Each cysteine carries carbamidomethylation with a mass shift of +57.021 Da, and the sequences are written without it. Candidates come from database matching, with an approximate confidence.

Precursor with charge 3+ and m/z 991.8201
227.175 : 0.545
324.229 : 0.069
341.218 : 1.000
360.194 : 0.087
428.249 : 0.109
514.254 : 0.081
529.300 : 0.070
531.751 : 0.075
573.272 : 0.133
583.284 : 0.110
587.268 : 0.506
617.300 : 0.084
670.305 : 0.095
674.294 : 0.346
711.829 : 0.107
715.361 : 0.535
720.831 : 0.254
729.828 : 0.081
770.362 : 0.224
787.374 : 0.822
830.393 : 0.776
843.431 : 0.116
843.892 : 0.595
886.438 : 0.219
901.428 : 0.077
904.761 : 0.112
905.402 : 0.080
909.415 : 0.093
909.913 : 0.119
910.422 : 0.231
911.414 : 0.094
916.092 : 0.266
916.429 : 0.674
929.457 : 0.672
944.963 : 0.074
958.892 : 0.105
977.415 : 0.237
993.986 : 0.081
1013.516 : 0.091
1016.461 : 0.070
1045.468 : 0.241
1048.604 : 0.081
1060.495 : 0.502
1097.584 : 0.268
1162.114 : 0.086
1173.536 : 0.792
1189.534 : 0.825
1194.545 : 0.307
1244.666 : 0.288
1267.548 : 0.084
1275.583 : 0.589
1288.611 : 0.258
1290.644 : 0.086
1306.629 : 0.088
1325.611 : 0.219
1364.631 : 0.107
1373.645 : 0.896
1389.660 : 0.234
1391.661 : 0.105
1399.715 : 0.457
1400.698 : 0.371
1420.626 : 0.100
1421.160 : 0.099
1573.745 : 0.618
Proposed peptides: {"ILPVYEQGSHFQPSTVEMVDGETSPPK as its M+1 isotope": "90%"}
Molecular formula: C132H202N32O44S; Calculated monoisotopic mass: 2971.4273 Da; From protein: DNA topoisomerase 3-alpha (TOP3A, Q13472); Location: 490-516; Neutral mass: 2972.438 Da (M+1 peak)
Peak identities: 227.175 is b2, 324.229 is b3, 341.218 is y3, 360.194 is int PVY, 428.249 is y4, 514.254 is int PSTVE, 529.300 is y5, 715.361 is y7, 729.828 is y14-H2O++, 787.374 is y15++, 830.393 is y8, 916.092 is y25+++, 916.429 is y17-NH3++, 929.457 is y9, 1060.495 is y10, 1189.534 is y11, 1275.583 is y23++, 1288.611 is y12, 1364.631 is y25-H2O++, 1373.645 is y25++, 1389.660 is y13, 1399.715 is b12, 1421.160 is y26-H2O++, 1573.745 is y15

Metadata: The sample material stems from Homo sapiens. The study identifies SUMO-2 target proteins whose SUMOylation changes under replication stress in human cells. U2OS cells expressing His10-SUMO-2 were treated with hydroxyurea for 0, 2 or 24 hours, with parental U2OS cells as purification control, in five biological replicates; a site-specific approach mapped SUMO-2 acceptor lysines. Experimental condition: strain: U2OS; treatment: hydroxyurea; time: 24 h; extract: His10-SUMO-2 conjugate purification (denaturing). enzyme=trypsin. Fragmented by HCD.